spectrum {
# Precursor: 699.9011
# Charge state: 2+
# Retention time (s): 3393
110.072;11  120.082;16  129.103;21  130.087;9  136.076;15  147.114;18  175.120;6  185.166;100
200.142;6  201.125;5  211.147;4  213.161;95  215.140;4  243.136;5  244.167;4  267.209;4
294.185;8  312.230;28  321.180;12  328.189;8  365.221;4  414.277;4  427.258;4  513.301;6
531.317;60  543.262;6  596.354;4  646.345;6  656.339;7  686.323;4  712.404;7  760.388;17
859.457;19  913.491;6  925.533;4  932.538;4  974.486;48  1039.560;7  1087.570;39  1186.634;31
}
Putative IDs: {"VIVIDVNDPLSSK": "very high, 99%"}
Modifications: none
Chemical formula: C62H107N15O21
Error: +7.9 ppm
Bonds covered: 9 of 12
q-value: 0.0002
Protein match: Inorganic pyrophosphatase, mitochondrial (PPA2, P28239)
Residues: 192-204
Measured neutral mass: 1397.788 Da
Fragment ions: y1-H2O at 129.103; y1-NH3 at 130.087; y1 at 147.114; a2 at 185.166; LS internal at 201.125; PL internal at 211.147; b2 at 213.161; b3 at 312.230; y3 at 321.180; VID internal at 328.189; VIDV internal at 427.258; y5 at 531.317; y6 at 646.345; y7 at 760.388; y8 at 859.457; y9 at 974.486; y10 at 1087.570; y11 at 1186.634

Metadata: The sample was taken from Saccharomyces cerevisiae. Digestion of the proteins employed trypsin. Acquired with HCD fragmentation.